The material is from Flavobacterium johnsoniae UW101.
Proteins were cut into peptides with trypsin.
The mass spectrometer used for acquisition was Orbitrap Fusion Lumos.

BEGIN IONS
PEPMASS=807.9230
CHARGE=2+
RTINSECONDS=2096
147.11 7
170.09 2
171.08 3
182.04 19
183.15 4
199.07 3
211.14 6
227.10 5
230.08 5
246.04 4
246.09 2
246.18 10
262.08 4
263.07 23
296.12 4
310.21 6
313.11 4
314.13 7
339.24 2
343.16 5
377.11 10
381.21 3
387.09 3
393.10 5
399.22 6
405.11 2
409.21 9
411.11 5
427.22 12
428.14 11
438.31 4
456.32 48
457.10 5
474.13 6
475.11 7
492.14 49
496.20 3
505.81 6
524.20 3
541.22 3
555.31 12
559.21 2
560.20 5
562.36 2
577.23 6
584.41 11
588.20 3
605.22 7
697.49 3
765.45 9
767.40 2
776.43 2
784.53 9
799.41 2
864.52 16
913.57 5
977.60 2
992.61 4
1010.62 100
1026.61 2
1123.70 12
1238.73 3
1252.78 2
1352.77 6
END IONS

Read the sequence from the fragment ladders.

Precursor: m/z 807.9230; charge: 2+; neutral mass: 1613.831 Da.

y ions read from the C-terminal end; the starting point is water plus a proton (19.018):
y1 147.11: +128.09 = K
y2 246.18: +99.07 = V
y4 456.32: +210.14 = perhaps L/I + P (order unknown)
y5 584.41: +128.09 = K
y6 697.49: +113.08 = L/I
y7 784.53: +87.04 = S
y8 913.57: +129.04 = E
y9 1010.62: +97.05 = P
y10 1123.70: +113.08 = L/I
y11 1238.73: +115.03 = D
y12 1352.77: +114.04 = N
From the last y ion to the whole peptide (MH+): 262.07 = perhaps D + M(+15.99), or M + M (order unknown)

The b series is read from the N-terminus and starts from a proton (1.007):
b2 263.07: +262.06 = perhaps D + M(+15.99), or M + M (order unknown)
b3 377.11: +114.04 = N
b4 492.14: +115.03 = D
b5 605.22: +113.08 = L/I

The steps fix {262.06}NDLPESLK{210.14}VK, where a mass stands for residues that they leave open. I and L are not distinguished.

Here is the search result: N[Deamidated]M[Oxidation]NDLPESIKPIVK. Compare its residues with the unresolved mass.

The gap of 262.06 is N[Deamidated]M[Oxidation], calculated 262.062.
The gap of 210.14 is PI, calculated 210.137.
The peptide's calculated mass is 1613.833 Da.

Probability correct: 0.99
Matched peaks: y1 (147.11), int. LP-CO (183.15), b2-CH4SO (199.07), int. LP (211.14), int. PE (227.10), int. ND (230.08), b2-NH3 (246.04), y2 (246.18), int. M[Oxidation]N (262.08), b2 (263.07), int. PES-H2O (296.12), int. PIV (310.21), b3-CH4SO (313.11), int. PES (314.13), int. IKP (339.24), int. NDL (343.16), b3 (377.11), int. LPES (427.22), b4-CH4SO (428.14), y4-H2O (438.31), y4 (456.32), b4-H2O (474.13), b4-NH3 (475.11), b4 (492.14), y9^2 (505.81), b5-CH4SO (541.22), int. PESIK (555.31), y10^2 (562.36), a5 (577.23), y5 (584.41), b5-NH3 (588.20), b5 (605.22), y6 (697.49), y7 (784.53), prec-NH3^2 (799.41), y8 (913.57), y9-H2O (992.61), y9 (1010.62), y10 (1123.70), y11 (1238.73), y12 (1352.77)